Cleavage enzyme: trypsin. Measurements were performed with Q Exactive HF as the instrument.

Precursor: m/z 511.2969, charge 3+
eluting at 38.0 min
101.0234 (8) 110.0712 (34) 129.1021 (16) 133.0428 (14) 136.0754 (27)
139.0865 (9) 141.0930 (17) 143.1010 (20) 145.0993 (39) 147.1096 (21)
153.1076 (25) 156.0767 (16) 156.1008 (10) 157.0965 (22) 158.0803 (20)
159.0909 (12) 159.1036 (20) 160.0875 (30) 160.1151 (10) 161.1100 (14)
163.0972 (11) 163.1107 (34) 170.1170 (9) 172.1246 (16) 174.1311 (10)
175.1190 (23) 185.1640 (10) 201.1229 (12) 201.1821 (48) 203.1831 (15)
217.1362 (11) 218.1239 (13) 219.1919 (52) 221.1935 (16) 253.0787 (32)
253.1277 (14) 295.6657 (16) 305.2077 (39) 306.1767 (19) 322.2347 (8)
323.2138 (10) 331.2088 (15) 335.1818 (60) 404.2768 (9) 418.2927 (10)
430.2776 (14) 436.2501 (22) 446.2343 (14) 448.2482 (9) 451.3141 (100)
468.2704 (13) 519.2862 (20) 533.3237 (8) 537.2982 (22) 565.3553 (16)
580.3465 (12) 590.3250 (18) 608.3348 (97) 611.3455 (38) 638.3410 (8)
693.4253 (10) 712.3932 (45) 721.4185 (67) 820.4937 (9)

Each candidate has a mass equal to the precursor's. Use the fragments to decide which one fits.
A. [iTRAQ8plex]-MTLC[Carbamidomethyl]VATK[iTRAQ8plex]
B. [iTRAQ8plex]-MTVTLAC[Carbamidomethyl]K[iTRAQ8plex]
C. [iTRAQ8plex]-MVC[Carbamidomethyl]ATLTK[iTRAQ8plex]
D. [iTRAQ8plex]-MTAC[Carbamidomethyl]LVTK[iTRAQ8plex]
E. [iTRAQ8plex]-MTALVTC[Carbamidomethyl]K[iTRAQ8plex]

E

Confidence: 99%
Explained peaks:
133.0428,immonium C(cam)
306.1767,y2²⁺
436.2501,b1
451.3141,y1
519.2862,b2-H2O
537.2982,b2
590.3250,b3-H2O
608.3348,b3
611.3455,y2
693.4253,a4
712.3932,y3
721.4185,b4
820.4937,b5